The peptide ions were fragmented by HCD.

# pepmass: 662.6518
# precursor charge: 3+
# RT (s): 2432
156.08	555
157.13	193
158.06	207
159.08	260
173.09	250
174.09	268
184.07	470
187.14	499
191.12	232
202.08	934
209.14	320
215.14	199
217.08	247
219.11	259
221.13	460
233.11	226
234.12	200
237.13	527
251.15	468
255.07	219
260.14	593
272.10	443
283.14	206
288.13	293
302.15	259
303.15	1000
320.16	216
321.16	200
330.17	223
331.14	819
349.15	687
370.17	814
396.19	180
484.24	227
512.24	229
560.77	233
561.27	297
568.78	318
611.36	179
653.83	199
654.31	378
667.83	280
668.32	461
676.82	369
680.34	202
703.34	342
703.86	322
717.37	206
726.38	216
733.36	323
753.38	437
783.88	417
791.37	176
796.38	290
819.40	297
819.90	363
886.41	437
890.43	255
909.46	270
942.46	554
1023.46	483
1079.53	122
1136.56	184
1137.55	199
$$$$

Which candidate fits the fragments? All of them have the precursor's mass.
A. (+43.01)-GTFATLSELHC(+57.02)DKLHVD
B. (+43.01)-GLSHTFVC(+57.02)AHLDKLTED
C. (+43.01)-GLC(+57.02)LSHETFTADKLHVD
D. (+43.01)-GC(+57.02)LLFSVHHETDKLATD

Option: A; peptide: (+43.01)-GTFATLSELHC(+57.02)DKLHVD.

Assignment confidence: very strong
Peak annotations:
174.09 → a2
184.07 → b2-H2O
202.08 → b2
233.11 → y2
302.15 → internal-TFA-H2O
320.16 → internal-TFA
321.16 → a3
330.17 → internal-LSE
331.14 → b3-H2O
349.15 → b3
370.17 → y3
512.24 → y8++
568.78 → y9++
676.82 → y11++
703.34 → b7-H2O
726.38 → y6
733.36 → y12++
783.88 → y13++
819.40 → y14++
819.90 → y14++ isotope
886.41 → y7
1023.46 → y8
1136.56 → y9
1137.55 → y9 isotope